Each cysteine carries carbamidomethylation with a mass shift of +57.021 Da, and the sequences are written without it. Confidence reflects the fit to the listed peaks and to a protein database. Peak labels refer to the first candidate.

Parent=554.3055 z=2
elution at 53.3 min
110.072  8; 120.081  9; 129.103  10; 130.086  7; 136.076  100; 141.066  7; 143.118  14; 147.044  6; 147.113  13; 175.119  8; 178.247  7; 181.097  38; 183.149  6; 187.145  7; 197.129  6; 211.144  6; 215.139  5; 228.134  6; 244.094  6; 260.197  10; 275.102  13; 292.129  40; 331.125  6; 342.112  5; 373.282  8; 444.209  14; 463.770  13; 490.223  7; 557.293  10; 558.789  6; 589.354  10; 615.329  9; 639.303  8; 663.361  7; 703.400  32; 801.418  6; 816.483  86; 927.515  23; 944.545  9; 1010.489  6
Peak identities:
y1+: 147.113
y2+: 260.197
y3+: 373.282
y5+: 589.354
y6+: 703.400
y7+: 816.483
y8+: 944.545
b2+: 292.129
y1-H2O+: 129.103
y1-NH3+: 130.086
y8-NH3+: 927.515
y8-H2O++: 463.770
b2-NH3+: 275.102
IN internal: 228.134
NSE internal: 331.125
INSE internal: 444.209
immonium Y: 136.076
Best hit: YQINSELLK (99%)
Mods: none; Formula: C50H82N12O16; Monoisotopic mass: 1106.5972 Da; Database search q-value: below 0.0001

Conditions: Origin (species): Moorella thermoacetica ATCC 39073. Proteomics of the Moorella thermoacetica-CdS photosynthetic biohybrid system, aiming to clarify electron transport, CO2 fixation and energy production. Sample details: strain: ATCC 39073. The peptides result from digestion with trypsin. Acquired on Orbitrap Fusion Lumos with HCD.